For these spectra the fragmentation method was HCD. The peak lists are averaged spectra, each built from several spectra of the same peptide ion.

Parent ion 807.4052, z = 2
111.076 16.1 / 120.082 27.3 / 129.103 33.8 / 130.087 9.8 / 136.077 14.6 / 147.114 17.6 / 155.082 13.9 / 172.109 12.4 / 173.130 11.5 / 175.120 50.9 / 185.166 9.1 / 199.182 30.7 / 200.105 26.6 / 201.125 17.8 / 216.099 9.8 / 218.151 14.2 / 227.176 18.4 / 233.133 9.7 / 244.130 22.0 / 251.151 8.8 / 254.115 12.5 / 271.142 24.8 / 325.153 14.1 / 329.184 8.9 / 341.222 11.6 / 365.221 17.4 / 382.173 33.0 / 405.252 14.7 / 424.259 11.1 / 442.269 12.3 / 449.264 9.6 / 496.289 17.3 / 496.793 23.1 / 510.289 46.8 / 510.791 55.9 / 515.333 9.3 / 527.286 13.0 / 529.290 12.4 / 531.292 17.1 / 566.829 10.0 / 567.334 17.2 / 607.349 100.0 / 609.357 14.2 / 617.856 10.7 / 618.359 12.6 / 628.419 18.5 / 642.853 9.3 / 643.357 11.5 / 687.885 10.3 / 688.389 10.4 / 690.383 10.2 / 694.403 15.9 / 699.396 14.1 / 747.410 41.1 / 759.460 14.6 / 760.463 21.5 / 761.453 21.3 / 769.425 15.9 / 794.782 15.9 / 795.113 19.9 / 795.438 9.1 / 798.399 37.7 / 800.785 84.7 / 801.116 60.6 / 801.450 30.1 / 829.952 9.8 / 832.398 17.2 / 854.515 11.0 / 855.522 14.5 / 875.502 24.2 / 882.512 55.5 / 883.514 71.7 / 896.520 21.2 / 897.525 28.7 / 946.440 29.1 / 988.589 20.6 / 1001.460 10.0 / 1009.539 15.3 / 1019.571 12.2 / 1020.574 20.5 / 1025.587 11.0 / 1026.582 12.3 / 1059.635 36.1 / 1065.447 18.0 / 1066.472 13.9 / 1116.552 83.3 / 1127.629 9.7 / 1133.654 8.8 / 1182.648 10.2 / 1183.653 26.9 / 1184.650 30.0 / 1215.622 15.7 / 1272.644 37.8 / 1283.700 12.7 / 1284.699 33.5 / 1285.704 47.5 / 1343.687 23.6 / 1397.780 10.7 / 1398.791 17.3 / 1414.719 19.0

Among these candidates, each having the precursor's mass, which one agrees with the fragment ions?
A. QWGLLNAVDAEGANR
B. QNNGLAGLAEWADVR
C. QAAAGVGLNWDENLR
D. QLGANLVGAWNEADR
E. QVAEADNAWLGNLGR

Select C (QAAAGVGLNWDENLR). b and y ions matched: 2 for A, 1 for B, 11 for C, 1 for D and 1 for E.

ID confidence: 99%
Peak labels:
- y9, 1116.552
- y1, 175.120
- y11, 1272.644
- precursor-H2O^2, 798.399
- b5-NH3, 382.173
- y7, 946.440
- b2, 200.105
- b3, 271.142
- y12, 1343.687
- y13, 1414.719
- y6, 832.398
- y4, 531.292
- y10, 1215.622
- b4-NH3, 325.153
- b3-NH3, 254.115
- a2, 172.109